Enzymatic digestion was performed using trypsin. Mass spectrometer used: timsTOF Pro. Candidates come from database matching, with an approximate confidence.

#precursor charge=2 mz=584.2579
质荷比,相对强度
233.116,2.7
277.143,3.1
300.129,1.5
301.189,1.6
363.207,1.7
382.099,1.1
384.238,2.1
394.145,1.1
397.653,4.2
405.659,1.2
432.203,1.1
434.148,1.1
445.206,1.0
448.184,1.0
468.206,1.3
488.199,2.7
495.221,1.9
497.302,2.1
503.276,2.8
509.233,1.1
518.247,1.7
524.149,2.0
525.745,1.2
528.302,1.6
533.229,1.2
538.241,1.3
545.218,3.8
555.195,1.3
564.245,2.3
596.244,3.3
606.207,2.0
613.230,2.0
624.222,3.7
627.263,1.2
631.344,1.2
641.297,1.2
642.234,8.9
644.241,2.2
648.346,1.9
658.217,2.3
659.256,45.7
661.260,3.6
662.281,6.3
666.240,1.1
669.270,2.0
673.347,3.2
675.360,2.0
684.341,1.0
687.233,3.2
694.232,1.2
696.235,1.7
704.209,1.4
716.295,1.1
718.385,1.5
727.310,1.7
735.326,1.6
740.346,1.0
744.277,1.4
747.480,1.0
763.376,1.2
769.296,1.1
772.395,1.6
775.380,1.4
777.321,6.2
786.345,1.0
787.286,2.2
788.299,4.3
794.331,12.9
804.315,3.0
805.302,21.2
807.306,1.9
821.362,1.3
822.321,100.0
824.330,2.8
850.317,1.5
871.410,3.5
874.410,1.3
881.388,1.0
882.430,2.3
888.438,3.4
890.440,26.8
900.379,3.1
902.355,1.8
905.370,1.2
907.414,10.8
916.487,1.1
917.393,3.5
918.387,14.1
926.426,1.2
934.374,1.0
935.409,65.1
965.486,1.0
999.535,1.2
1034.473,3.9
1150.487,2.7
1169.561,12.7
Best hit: KDEDGNYLVD
Confidence: 99%
PTMs: none; Error: -6.8 ppm; Bonds covered: 6 of 9; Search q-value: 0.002; Residues whose order the peaks leave open: K1-D4
Fragment matches:
m/z 233.116: y2
m/z 468.206: b8++
m/z 488.199: b4
m/z 509.233: b9-NH3++
m/z 545.218: b5
m/z 642.234: b6-NH3
m/z 659.256: b6
m/z 794.331: a7
m/z 804.315: b7-H2O
m/z 805.302: b7-NH3
m/z 822.321: b7
m/z 907.414: a8
m/z 917.393: b8-H2O
m/z 918.387: b8-NH3
m/z 935.409: b8
m/z 1034.473: b9